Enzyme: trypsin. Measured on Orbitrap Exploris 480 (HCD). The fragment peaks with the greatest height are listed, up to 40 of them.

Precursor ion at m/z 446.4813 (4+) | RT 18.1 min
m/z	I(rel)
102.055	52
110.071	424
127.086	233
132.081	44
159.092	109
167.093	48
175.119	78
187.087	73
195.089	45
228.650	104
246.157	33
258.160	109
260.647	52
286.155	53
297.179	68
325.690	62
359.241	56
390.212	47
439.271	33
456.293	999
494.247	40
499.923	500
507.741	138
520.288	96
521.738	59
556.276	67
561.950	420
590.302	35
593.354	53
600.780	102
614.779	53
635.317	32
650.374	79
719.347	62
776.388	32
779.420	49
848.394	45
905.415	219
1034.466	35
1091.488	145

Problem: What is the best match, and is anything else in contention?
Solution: VWYRQAAEEGHPLAR
Assignment confidence: 99%

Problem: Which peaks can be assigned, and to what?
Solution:
456.293  y4
499.923  y13(3+)
110.071  immonium H
561.950  y14(3+)
159.092  immonium W
258.160  a2
228.650  y4(2+)
650.374  y6
175.119  y1
297.179  y5(2+)
325.690  y6(2+)
359.241  y3
593.354  y5
286.155  b2
102.055  immonium E
779.420  y7
167.093  int GH-28
390.212  y7(2+)
195.089  int GH
439.271  y4-17
246.157  y2

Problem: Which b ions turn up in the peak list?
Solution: b2.

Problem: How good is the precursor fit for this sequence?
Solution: m/z (calc) = 446.4813; error = 0.0 ppm.